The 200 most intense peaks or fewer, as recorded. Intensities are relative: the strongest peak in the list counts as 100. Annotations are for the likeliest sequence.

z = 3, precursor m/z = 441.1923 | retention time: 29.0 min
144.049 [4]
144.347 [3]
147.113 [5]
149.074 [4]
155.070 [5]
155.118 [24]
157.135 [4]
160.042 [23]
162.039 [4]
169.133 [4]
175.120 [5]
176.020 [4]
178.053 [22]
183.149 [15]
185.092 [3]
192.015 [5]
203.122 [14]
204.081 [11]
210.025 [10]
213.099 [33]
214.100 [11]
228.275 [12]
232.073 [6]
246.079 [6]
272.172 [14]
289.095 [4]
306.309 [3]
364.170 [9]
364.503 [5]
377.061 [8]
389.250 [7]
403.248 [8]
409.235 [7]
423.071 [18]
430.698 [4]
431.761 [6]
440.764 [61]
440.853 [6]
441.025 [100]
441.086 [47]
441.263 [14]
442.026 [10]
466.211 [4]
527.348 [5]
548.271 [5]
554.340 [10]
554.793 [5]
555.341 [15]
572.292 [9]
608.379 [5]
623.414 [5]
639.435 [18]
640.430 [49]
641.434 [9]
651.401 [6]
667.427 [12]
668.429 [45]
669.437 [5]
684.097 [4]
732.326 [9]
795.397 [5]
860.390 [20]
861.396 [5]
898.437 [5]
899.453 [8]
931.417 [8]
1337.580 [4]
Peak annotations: 175.12 y1 +R, 272.17 y2 +P, 409.24 y3 +H, 572.29 y4 +Y, 732.33 y5 +C(+57.02), 860.39 y7 +GA, 430.70 y7 2+, 931.42 y8 +A, 466.21 y8 2+, 203.12 a2, 861.40 y7 13C
Matches: {"VMC(+57.02)AGAC(+57.02)YHPR": 0.99}
Molecular formula: C54H84N18O15S3 | Monoisotopic mass: 1320.5526 Da | Precursor error: +1.9 ppm | Explained intensity: 12% | Bond coverage: 7 of 10 | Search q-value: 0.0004 | Residues whose order the peaks leave open: V1-C3, G5-A6

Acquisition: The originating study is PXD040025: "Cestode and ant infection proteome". Sample: Temnothorax nylanderi. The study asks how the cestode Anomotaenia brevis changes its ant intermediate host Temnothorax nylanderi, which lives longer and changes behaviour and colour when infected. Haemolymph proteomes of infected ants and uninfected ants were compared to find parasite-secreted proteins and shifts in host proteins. Haemolymph in ammonium bicarbonate, reduced (DTT), alkylated (iodoacetamide), LysC/trypsin digested, C18 StageTip; nanoLC 50 cm C18, 90 min gradient, Orbitrap Exploris 480 Top20 DDA with HCD. Enzyme used for proteolysis: trypsin. Peptides were fragmented with HCD.